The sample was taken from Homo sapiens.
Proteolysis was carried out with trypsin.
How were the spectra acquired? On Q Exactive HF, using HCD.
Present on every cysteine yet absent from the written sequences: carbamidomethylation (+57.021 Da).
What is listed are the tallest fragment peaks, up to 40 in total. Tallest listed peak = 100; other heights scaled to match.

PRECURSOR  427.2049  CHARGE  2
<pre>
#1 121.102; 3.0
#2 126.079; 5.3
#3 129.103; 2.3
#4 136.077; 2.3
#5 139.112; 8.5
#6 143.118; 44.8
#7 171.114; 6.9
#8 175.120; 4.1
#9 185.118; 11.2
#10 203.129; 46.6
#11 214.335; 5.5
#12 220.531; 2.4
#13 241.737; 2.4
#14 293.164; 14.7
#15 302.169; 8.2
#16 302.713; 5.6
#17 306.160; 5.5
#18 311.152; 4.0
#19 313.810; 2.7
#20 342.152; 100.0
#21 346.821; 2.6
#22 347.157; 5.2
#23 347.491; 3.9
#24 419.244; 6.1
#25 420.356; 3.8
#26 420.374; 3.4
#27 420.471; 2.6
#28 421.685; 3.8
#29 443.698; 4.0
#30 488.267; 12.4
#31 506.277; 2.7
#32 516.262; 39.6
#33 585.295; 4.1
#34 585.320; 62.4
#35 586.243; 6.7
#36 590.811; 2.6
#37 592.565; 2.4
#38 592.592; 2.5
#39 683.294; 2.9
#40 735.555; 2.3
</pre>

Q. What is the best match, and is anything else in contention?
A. GIPS(ph)IMR (prob. 0.99)

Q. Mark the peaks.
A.
- 143.118: a2
- 171.114: b2
- 175.120: y1
- 293.164: y5-H3PO4++
- 306.160: y2
- 342.152: y5++
- 419.244: y3
- 488.267: y4-H3PO4
- 585.320: y5-H3PO4
- 586.243: y4
- 683.294: y5

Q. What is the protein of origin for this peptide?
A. Rho GTPase-activating protein 21 (ARHGAP21, Q5T5U3), residues 1126 to 1132.